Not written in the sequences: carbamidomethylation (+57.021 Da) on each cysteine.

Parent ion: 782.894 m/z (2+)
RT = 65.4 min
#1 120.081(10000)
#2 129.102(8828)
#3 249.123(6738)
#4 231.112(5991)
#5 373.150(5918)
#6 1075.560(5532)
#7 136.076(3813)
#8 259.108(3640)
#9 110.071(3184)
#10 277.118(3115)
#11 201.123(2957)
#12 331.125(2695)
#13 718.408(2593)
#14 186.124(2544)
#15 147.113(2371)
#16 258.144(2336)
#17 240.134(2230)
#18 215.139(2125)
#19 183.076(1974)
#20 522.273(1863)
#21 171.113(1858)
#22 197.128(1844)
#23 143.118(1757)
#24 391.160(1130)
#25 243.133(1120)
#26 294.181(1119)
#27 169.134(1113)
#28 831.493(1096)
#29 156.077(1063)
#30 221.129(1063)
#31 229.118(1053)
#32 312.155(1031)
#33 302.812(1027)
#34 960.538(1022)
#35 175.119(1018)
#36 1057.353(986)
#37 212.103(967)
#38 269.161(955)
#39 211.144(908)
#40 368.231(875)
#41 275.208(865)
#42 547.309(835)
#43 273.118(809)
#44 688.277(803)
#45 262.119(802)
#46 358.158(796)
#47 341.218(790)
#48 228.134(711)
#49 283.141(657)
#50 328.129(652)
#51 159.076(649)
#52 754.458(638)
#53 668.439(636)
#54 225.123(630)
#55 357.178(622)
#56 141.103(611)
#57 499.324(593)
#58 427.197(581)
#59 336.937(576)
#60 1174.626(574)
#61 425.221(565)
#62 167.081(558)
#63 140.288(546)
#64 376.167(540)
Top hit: EFNVDELSNELKK [0.99]
Molecular formula: C68H109N17O25
Monoisotopic mass: 1563.7781 Da
Matched intensity: 49%
Protein: Reticulon-like protein 1 (RTN1, Q04947)
Neutral mass: 1563.773 Da
Cleavage: one end was not made by the enzyme
Order taken from the database: E1-F2, S8-L11
Ion assignments: {"imm(F)": 120.081, "y1-H2O": 129.102, "y1": 147.113, "a2": 249.123, "b2-H2O": 259.108, "y2": 275.208, "b2": 277.118, "internal SNE": 331.125, "internal NEL": 357.178, "internal DEL": 358.158, "b3-H2O": 373.150, "b3": 391.160, "y4-H2O": 499.324, "y6": 718.408, "y7": 831.493, "y8": 960.538, "y9": 1075.560, "y10": 1174.626}

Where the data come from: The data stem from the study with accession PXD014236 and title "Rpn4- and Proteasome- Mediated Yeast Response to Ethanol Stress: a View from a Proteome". Derived from Saccharomyces cerevisiae. Baker's yeast strains (wild type, RPN4 deletion, and reduced-proteasome PRE1 promoter mutant) were exposed briefly to ethanol. The proteomes were compared to see how the ubiquitin-proteasome system and Rpn4 shape the ethanol stress response. The sample: medium: YPD. The digesting enzyme was trypsin. The mass spectrometer used for acquisition was Q Exactive HF.